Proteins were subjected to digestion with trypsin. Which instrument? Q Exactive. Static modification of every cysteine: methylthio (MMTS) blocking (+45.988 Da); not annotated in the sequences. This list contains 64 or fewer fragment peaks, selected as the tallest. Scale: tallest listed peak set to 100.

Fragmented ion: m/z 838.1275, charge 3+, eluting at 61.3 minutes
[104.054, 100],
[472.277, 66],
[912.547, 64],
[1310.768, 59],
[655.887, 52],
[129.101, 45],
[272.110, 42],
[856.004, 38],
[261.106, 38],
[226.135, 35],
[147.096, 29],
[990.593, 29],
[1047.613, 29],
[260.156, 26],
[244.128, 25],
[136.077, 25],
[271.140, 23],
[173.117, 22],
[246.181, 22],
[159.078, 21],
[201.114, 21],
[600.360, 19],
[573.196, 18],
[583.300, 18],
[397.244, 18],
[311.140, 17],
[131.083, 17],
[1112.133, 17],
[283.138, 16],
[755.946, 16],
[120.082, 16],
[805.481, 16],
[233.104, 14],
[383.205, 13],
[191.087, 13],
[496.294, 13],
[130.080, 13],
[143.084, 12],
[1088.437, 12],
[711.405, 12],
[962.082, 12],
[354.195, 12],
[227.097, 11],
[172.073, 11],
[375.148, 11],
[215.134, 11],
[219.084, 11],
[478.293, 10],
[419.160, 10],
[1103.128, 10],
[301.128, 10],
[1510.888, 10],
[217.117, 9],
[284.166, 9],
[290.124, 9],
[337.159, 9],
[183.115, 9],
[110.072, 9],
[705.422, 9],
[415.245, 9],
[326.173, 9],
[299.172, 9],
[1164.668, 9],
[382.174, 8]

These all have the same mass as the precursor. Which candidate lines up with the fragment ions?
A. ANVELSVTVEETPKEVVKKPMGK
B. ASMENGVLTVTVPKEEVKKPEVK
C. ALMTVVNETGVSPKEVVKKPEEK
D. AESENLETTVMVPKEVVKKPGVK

Pick B, ASMENGVLTVTVPKEEVKKPEVK.

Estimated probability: 99%
Annotation:
y2: 246.181
y4: 472.277
y11: 1310.768
y11++: 655.887
y12++: 705.422
y13: 1510.888
y13++: 755.946
y14++: 805.481
y15++: 856.004
y16++: 912.547
y17++: 962.082
y18++: 990.593
y19++: 1047.613
y20++: 1112.133
b2: 159.078
b4: 419.160
y1-H2O: 129.101
y20-H2O++: 1103.128
b6-NH3: 573.196
a2: 131.083
internal NG: 172.073
internal NGV: 271.140
internal PEV: 326.173
internal VTVP: 397.244
internal PKEEVK: 711.405
Imm-M: 104.054